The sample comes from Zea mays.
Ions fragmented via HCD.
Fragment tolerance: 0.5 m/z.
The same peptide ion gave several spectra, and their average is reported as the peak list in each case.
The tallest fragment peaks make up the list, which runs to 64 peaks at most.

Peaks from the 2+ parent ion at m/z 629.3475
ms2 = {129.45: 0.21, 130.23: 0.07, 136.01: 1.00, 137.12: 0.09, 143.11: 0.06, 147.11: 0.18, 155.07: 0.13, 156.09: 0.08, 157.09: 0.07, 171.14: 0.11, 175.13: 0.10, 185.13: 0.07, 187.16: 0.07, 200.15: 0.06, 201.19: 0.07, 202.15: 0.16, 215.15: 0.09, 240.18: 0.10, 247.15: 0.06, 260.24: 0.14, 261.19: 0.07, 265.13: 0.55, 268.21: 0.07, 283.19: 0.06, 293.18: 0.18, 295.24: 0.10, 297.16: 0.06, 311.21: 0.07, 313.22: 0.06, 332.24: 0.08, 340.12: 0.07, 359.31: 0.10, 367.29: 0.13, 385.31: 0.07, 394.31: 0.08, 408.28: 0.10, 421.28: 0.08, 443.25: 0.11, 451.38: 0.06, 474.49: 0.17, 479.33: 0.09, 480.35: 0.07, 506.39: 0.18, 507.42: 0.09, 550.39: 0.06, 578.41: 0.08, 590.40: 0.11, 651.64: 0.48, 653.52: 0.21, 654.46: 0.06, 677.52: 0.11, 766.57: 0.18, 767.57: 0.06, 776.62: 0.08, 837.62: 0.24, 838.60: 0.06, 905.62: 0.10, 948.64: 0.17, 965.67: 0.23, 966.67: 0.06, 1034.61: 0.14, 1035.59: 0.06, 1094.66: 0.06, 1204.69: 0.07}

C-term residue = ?
The residue is lysine (K).

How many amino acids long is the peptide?
10 residues.

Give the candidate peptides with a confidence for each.
YEQALFFVIK
Confidence in the match: 0.99
Next best: none close

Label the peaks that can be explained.
a2+ = 265.13, y7+ = 837.62, y8+ = 965.67, y5+ = 653.52, y1+ = 147.11, b2+ = 293.18, y4+ = 506.39, y6+ = 766.57, y8-NH3+ = 948.64, y2+ = 260.24, y3+ = 359.31, b3+ = 421.28, y8+ M+1 = 966.67, y7+ M+1 = 838.60, y5+ M+1 = 654.46, y6+ M+1 = 767.57